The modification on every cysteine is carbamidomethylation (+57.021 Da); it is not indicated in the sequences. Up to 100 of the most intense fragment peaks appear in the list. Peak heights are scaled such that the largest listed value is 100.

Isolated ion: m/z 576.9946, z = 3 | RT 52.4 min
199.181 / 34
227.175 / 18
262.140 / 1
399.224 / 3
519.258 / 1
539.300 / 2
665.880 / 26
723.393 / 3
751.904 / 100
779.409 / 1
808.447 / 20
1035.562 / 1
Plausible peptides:
  LLGDPVVQKFLAWDK - 0.99
Modified residues: none
Formula: C83H129N19O21
Error: +0.5 ppm
Matched intensity: 100%
Peaks accounted for: a(2) 199.181, b(2) 227.175, y(2) 262.140, b(4) 399.224, y(4) 519.258, y(14)+++ 539.300, y(11)++ 665.880, y(12)++ 723.393, y(13)++ 751.904, y(6) 779.409, y(14)++ 808.447, y(8) 1035.562

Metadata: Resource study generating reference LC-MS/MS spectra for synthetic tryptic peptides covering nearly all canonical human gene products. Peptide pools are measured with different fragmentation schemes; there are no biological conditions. Peptide fragmentation: HCD. These are synthetic peptides, not a digest.